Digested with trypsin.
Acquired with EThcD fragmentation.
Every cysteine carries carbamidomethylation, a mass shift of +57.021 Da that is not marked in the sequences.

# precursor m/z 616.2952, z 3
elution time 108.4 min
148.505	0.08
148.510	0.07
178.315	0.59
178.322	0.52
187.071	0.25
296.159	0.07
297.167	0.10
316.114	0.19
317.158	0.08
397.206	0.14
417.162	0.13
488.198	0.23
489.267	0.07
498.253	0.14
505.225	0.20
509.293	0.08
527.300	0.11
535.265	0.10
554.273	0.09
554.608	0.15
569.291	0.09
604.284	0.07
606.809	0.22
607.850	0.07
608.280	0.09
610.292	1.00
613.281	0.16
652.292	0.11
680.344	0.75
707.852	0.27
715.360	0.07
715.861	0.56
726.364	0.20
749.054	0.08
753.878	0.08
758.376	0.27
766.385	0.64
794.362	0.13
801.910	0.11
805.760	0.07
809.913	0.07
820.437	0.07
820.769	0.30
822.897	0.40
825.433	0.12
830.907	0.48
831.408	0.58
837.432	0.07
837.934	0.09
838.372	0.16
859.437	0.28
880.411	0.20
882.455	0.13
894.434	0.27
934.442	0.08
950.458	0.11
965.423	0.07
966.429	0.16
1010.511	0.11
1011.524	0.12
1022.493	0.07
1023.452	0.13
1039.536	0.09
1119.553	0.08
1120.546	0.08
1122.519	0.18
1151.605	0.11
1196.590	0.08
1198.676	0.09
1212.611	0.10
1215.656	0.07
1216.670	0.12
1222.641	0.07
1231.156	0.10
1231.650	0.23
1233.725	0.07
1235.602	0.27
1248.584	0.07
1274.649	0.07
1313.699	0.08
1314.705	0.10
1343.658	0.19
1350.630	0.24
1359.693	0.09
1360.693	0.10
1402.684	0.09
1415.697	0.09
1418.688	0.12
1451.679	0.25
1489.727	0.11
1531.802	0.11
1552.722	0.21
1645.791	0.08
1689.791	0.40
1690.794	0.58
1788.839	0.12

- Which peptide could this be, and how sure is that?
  {"ADETAFWQGVLDTTHR": "confident, 99%"}

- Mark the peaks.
  610.292 -> prec-H2O(3+); 680.344 -> y11(2+); 766.385 -> y13(2+); 831.408 -> y14(2+) 13C; 1690.794 -> c15 13C; 715.861 -> y12(2+); 830.907 -> y14(2+); 822.897 -> z14(2+); 1689.791 -> c15; 1235.602 -> c11; 758.376 -> z13(2+); 707.852 -> z12(2+); 1451.679 -> c13; 187.071 -> b2; 1350.630 -> c12; 488.198 -> b5; 606.809 -> y10(2+); 1552.722 -> c14; 880.411 -> z15(2+); 505.225 -> c5; 726.364 -> z6; 1343.658 -> z11; 316.114 -> b3; 1122.519 -> c10; 838.372 -> c7; 613.281 -> z5; 966.429 -> c8; 554.608 -> y14(3+) 13C; 397.206 -> z3; 498.253 -> z4; 1023.452 -> c9; 882.455 -> z8; 417.162 -> b4; 1011.524 -> z9+H; 825.433 -> z7; 652.292 -> c6; 1010.511 -> z9; 1212.611 -> y10; 297.167 -> z2+H; 554.273 -> y14(3+); 1415.697 -> z12+H; 1645.791 -> z14+H; 1196.590 -> z10; 296.159 -> z2; 965.423 -> c8-H